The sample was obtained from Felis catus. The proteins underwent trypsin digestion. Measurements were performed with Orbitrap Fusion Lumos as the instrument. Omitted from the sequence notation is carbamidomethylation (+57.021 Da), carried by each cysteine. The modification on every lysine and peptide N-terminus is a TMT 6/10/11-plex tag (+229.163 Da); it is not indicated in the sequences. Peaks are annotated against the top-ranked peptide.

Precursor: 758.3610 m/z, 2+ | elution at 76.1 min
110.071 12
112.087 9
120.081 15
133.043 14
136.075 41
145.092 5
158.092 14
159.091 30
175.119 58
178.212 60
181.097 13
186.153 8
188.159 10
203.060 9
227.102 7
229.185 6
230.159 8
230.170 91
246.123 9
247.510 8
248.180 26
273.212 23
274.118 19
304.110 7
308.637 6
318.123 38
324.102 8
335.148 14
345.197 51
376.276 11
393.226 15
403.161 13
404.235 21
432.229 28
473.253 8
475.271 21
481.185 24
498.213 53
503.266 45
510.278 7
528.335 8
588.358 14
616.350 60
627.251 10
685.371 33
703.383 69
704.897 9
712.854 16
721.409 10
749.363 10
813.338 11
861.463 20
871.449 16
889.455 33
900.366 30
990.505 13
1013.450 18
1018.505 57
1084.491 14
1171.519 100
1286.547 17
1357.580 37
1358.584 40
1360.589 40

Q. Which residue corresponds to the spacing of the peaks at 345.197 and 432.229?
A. A difference of 87.032 is observed; it matches serine (S), residue mass 87.032.

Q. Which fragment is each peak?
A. {"y1": 175.119, "y2": 335.148, "y3": 498.213, "y4": 627.251, "y5": 813.338, "y6": 900.366, "y7": 1013.450, "y8": 1084.491, "y9": 1171.519, "b1": 345.197, "b2": 432.229, "b3": 503.266, "b4": 616.350, "b5": 703.383, "b6": 889.455, "b7": 1018.505, "y1-NH3": 158.092, "y2-NH3": 318.123, "y3-NH3": 481.185, "b5-H2O": 685.371, "b6-H2O": 871.449, "a2": 404.235, "a3": 475.271, "a4": 588.358, "a6": 861.463, "a7": 990.505, "SW-CO internal": 246.123, "SW internal": 274.118, "YC internal": 324.102, "SWE internal": 403.161, "imm R-NH3": 112.087, "imm C(cam)": 133.043, "imm Y": 136.075, "imm W": 159.091, "tag ion": 230.170}

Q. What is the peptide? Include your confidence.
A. DSALSWEYCR
Confidence: secure

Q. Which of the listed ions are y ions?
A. y1, y2, y3, y4, y5, y6, y7, y8 and y9.

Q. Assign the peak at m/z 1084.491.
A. m/z 1084.491, ion y8, the last 8 residues (ALSWEYCR), charge 1+.